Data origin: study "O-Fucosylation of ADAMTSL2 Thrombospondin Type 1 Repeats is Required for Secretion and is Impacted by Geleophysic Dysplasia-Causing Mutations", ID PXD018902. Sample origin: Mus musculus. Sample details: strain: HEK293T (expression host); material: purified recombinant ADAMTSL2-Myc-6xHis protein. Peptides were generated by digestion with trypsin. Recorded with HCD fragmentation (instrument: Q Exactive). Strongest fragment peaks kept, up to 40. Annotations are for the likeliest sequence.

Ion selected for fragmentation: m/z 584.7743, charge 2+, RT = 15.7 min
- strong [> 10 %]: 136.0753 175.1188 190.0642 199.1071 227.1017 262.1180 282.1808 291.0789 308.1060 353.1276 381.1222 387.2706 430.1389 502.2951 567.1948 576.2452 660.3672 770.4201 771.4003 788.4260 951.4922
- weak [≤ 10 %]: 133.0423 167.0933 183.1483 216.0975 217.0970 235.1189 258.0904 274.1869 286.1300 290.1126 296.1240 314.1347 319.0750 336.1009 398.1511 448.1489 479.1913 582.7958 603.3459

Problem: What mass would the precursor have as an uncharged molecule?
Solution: That works out to 1167.534 Da: (m/z − 1.00728) × 2.

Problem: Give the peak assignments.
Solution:
y6: 660.3672
a2: 353.1276
y7: 788.4260
y7-NH3: 771.4003
a1: 190.0642
y8: 951.4922
y3: 387.2706
y1: 175.1188
y7-H2O: 770.4201
b2: 381.1222
y4: 502.2951
Y immonium: 136.0753
y2: 274.1869
y5: 603.3459
C(cam) immonium: 133.0423

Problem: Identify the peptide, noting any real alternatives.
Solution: (+57.02)-C(+57.02)YQGTDIVR
Reliability: fairly confident

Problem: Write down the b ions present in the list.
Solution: b2.

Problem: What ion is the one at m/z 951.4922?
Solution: The ion y8 accounts for m/z 951.4922: the last 8 residues (YQGTDIVR), charge 1+.